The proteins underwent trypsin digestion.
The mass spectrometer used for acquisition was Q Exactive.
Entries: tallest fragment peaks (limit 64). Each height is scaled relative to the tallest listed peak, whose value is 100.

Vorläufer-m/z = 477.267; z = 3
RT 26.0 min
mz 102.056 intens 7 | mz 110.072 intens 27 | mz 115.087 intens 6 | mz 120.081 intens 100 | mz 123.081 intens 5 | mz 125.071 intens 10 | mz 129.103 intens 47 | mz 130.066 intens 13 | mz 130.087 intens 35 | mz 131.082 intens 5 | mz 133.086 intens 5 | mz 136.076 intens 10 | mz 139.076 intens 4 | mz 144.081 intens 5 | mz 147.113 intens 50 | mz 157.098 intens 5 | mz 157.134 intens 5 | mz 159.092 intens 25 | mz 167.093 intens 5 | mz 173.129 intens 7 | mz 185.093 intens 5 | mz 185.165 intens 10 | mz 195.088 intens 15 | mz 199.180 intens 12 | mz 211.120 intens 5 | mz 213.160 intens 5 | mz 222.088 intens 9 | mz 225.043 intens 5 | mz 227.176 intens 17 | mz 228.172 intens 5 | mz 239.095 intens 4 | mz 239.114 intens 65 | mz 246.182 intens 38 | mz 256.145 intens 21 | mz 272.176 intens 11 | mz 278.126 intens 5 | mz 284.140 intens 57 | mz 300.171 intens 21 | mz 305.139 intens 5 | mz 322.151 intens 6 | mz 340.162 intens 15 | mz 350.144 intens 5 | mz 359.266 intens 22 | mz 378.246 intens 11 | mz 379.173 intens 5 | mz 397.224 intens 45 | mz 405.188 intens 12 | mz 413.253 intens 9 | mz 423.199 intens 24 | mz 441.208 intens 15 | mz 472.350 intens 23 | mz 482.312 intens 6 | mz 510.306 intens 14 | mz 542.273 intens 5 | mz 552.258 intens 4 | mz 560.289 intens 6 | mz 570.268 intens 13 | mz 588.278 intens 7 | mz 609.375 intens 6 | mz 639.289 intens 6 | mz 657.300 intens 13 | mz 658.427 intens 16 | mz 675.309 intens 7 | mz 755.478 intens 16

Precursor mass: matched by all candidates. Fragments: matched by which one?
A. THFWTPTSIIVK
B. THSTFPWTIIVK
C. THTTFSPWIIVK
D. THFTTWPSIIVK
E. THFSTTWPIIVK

Final answer: C, THTTFSPWIIVK. Matched b and y fragment ions: 5 for A, 5 for B, 12 for C, 6 for D and 8 for E.

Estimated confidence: confident
Identified fragments:
147.113	y1
246.182	y2
359.266	y3
472.350	y4
658.427	y5
755.478	y6
378.246	y6^2+
239.114	b2
340.162	b3
441.208	b4
588.278	b5
675.309	b6
129.103	y1-H2O
130.087	y1-NH3
228.172	y2-H2O
322.151	b3-H2O
423.199	b4-H2O
570.268	b5-H2O
657.300	b6-H2O
211.120	a2
157.098	int SP-CO
185.093	int SP
185.165	int IV-CO
199.180	int II-CO
213.160	int IV
227.176	int II
256.145	int PW-CO
272.176	int WI-CO
284.140	int PW
300.171	int WI
397.224	int PWI
413.253	int WII
510.306	int PWII
609.375	int PWIIV
110.072	immonium H
120.081	immonium F
159.092	immonium W